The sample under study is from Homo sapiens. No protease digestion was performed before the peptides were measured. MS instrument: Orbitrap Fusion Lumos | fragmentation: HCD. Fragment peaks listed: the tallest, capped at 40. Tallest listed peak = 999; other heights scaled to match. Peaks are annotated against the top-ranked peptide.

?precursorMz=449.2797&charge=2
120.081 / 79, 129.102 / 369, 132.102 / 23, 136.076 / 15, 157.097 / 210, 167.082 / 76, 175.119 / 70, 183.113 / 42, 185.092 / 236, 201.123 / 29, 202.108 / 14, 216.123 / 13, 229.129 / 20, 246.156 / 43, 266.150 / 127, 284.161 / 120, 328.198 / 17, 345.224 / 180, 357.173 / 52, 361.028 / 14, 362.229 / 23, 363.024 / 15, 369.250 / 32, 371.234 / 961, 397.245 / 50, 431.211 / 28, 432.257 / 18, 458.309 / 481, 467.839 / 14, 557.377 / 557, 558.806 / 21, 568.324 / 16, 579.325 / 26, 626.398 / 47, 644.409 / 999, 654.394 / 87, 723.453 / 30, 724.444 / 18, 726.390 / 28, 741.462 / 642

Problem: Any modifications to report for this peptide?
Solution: Negative.

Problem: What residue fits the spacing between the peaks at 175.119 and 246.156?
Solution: Spacing 71.037 -> alanine (A), residue mass 71.037.

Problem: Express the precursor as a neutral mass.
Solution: A neutral mass of 896.545 Da follows from (m/z − 1.00728) × 2.

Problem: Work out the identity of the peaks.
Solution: 175.119 -> y1, 246.156 -> y2, 345.224 -> y3, 458.309 -> y4, 557.377 -> y5, 644.409 -> y6, 741.462 -> y7, 371.234 -> y7^2+, 157.097 -> b2, 229.129 -> y2-NH3, 328.198 -> y3-NH3, 626.398 -> y6-H2O, 362.229 -> y7-H2O^2+, 129.102 -> a2, 167.082 -> PS-H2O internal, 185.092 -> PS internal, 266.150 -> VPS-H2O internal, 284.161 -> VPS internal, 397.245 -> PSVI internal

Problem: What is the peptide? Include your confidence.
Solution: GVPSVIVAR, 99%

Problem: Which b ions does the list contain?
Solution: b2.

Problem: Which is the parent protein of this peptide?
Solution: Liver carboxylesterase 1 (CES1, P23141), residues 427 to 435.

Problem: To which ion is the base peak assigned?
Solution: m/z 644.409 corresponds to y6, i.e. the last 6 residues (SVIVAR), charge 1+.